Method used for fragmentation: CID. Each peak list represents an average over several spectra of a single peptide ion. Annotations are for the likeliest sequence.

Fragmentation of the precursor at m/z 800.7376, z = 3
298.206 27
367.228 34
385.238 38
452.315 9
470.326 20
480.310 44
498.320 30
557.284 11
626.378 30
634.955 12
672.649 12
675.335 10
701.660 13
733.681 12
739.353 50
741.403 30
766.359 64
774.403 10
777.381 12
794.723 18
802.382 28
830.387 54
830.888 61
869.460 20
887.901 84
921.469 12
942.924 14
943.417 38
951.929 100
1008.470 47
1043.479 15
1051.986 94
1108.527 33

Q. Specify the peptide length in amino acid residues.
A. Peptide length = 21 residues.

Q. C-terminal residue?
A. Lysine [K].

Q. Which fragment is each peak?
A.
- 298.206: b(3)
- 367.228: b(4)-H2O
- 385.238: b(4)
- 470.326: a(5)
- 480.310: b(5)-H2O
- 498.320: b(5)
- 626.378: b(6)
- 675.335: y(5)
- 701.660: y(18)+++
- 739.353: y(19)+++
- 741.403: b(7)
- 766.359: y(12)++
- 774.403: y(6)
- 794.723: precursor-H2O+++
- 830.387: y(14)++
- 830.888: y(14)++ M+1
- 869.460: b(9)
- 887.901: y(15)++
- 921.469: y(7)
- 942.924: y(16)-H2O++
- 943.417: y(16)-NH3++
- 951.929: y(16)++
- 1008.470: y(17)++
- 1043.479: y(18)-NH3++
- 1051.986: y(18)++
- 1108.527: y(19)++

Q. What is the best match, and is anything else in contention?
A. ALLSLQDGAPDNFHFVENWVK (99%)